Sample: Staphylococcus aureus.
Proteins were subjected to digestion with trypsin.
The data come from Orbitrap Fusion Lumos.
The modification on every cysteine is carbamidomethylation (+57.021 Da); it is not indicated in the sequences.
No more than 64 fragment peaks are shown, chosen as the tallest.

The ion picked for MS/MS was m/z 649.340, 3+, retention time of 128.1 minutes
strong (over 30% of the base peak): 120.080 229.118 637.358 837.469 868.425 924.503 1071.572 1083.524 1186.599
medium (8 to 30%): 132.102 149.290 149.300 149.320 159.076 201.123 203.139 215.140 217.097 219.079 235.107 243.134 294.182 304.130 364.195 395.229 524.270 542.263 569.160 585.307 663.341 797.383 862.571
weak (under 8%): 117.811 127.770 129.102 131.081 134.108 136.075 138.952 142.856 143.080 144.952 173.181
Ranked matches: {"SMTGHLLGATGGIEAIFSAL": "high"}
Mods: none
Elemental formula: C86H140N22O27S
Calculated mass: 1944.9979 Da
Explained intensity: 26%
Bonds covered: 6 of 19
Measured neutral mass: 1944.998 Da
Cleavage: one end was not made by the enzyme
Peak labels: {"y1": 132.102, "y2": 203.139, "b2": 219.079, "b8": 797.383, "b9": 868.425, "b12": 1083.524, "b12++": 542.263, "imm. F": 120.080}